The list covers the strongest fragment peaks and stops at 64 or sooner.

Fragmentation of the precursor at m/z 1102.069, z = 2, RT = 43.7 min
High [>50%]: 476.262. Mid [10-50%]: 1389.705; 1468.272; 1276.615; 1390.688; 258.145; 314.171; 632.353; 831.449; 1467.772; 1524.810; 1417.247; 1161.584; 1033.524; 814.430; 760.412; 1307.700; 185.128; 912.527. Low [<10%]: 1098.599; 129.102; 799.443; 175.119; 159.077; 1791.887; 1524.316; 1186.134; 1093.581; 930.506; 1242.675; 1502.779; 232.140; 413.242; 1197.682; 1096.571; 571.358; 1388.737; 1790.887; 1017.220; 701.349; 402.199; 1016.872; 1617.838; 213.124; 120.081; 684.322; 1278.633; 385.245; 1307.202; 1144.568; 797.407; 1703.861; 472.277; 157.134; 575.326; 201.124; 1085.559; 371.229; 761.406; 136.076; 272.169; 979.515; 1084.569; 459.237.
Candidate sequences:
* LAEVSSNIIDQCVAQGVPFGR, probability 0.99
Mods: none
Elemental formula: C95H155N27O31S
Calculated monoisotopic mass: 2202.1103 Da
Matched intensity: 55%
Bond coverage: 17 of 20
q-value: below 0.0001
Protein match: succinate dehydrogenase (Amuc_0985, B2UQS9)
Protein positions: 124-144
Species: Akkermansia muciniphila
Neutral mass: 2202.123 Da
Explained peaks:
mz,ion
120.08,imm(F)
157.13,a2
175.12,y1
185.13,b2
232.14,y2
314.17,b3
385.25,a4
402.20,internal-SSNI
413.24,b4
459.24,y4-NH3
476.26,y4
575.33,y5
632.35,y6
684.32,b7-NH3
701.35,b7
760.41,y7
797.41,b8-NH3
814.43,b8
831.45,y8
930.51,y9
1033.52,y10
1144.57,y11-NH3
1161.58,y11
1276.62,y12
1389.71,y13
1502.78,y14
1703.86,y16
1790.89,y17
1791.89,y17 13C

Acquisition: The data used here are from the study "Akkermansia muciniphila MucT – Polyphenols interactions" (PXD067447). The sample comes from Akkermansia muciniphila ATCC BAA-835. Digestion was done with trypsin. Setup: Orbitrap Exploris 480, HCD.